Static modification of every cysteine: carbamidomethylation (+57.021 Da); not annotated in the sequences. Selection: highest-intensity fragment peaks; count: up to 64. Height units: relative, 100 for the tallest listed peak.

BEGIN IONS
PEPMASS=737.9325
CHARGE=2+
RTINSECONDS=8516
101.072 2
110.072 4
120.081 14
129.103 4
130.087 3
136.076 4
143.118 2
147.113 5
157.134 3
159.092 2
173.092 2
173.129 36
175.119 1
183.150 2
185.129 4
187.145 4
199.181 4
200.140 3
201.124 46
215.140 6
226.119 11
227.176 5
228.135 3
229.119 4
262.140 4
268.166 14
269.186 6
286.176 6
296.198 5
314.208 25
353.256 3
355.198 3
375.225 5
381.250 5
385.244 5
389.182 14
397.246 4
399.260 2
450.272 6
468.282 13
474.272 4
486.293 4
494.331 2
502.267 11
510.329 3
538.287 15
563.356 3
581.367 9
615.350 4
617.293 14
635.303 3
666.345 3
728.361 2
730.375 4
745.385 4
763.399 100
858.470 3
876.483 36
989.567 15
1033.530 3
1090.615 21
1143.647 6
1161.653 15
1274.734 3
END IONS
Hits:
1. SLLATIIPQYLDK	confident, 99%
Mods: none | Calculated mass: 1473.8443 Da | Precursor mass error: +4.2 ppm | Share of listed intensity explained: 85% | Bonds covered: 11 of 12 | Protein match: Aldehyde dehydrogenase, dimeric NADP-preferring (ALDH3A1, P30838) | Neutral mass: 1473.850 Da
Explained peaks: imm(Q) at 101.072, y1-H2O at 129.103, y1-NH3 at 130.087, imm(Y) at 136.076, y1 at 147.113, internal-LA-CO at 157.134, internal-AT at 173.092, a2 at 173.129, internal-LA at 185.129, internal-TI-CO at 187.145, internal-LL-CO at 199.181, b2 at 201.124, internal-TI at 215.140, internal-PQ at 226.119, internal-LL at 227.176, internal-LD at 229.119, y2 at 262.140, internal-LAT-H2O at 268.166, internal-LAT at 286.176, b3-H2O at 296.198, b3 at 314.208, y3 at 375.225, b4 at 385.244, internal-PQY at 389.182, internal-LLAT at 399.260, b5-H2O at 468.282, b5 at 486.293, internal-IPQY at 502.267, y4 at 538.287, b6-H2O at 581.367, internal-PQYLD at 617.293, y5 at 666.345, y6-H2O at 745.385, y6 at 763.399, y7-H2O at 858.470, y7 at 876.483, y8 at 989.567, y9 at 1090.615, y10-H2O at 1143.647, y10 at 1161.653, y11 at 1274.734

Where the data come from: Sample species: Homo sapiens. The sample: material: stimulated saliva; extract: LysC and trypsin digest; method: nano-LC C18 reversed phase, Q Exactive HF, top12 DDA HCD. Precursors were fragmented using HCD.